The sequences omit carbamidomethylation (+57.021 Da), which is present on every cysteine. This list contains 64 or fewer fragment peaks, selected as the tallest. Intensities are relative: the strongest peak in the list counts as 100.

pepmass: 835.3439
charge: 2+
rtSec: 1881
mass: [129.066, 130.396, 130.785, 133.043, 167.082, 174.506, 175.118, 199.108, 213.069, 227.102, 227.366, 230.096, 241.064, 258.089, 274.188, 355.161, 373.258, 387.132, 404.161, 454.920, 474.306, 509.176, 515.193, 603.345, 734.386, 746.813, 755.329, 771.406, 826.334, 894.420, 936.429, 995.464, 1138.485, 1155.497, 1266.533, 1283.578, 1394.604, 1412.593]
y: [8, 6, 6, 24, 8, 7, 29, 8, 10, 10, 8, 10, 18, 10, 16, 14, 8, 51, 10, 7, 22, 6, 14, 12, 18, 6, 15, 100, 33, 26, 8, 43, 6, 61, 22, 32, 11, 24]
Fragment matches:
  175.118 y1
  274.188 y2
  373.258 y3
  474.306 y4
  603.345 y5
  734.386 y6
  894.420 y7
  995.464 y8
  1155.497 y9
  1412.593 y11
  755.329 y12²⁺
  258.089 b2
  387.132 b3
  515.193 b4
  1138.485 y9-NH3
  1266.533 y10-NH3
  1394.604 y11-H2O
  746.813 y12-NH3²⁺
  133.043 a1
  230.096 a2
  826.334 precursor-H2O²⁺
  199.108 int(PE-CO)
  227.102 int(PE)
  355.161 int(PEQ)
First choice: CPEQCTCMETVVR (99%)
Mods: only the fixed ones
Monoisotopic mass: 1668.6728 Da
Mass error: +0.3 ppm
Bonds covered: 12 of 12
From protein: Slit homolog 3 protein (SLIT3, O75094)
Location: 725-737
Protein's organism: Homo sapiens
Observed mass: 1668.673 Da

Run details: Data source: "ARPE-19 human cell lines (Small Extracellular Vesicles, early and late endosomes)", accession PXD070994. The sample under study is from Homo sapiens. Experimental condition: strain: ARPE-19; material: late endosomes; genotype: wild type. Protein cleavage by trypsin. For these measurements the instrument was Q Exactive HF.